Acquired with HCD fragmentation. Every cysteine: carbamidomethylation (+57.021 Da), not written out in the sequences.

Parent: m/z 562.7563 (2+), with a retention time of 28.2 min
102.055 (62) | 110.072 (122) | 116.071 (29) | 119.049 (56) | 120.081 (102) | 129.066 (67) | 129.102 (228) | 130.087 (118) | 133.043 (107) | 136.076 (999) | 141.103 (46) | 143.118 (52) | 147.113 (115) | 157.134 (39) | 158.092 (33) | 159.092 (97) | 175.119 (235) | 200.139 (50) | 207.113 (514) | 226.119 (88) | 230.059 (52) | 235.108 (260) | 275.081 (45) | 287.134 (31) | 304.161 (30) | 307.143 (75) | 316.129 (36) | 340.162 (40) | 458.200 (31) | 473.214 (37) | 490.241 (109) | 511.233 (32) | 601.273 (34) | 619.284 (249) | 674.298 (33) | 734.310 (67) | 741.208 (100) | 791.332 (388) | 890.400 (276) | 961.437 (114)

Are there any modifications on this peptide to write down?
Nope.

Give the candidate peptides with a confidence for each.
1. YAVGDEWER (0.99)

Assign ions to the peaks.
102.055 immonium E
136.076 immonium Y
158.092 y1-NH3
159.092 immonium W
175.119 y1
207.113 a2
235.108 b2
287.134 y2-NH3
304.161 y2
316.129 int. EW
473.214 y3-NH3
490.241 y3
601.273 y4-H2O
619.284 y4
734.310 y5
791.332 y6
890.400 y7
961.437 y8

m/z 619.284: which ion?
The peak at m/z 619.284 belongs to y4, i.e. the last 4 residues (EWER), charge 1+.

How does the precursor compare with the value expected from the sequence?
The theoretical m/z is 562.7540, which gives an error of +4.1 ppm.

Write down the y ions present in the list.
y1, y2, y3, y4, y5, y6, y7 and y8.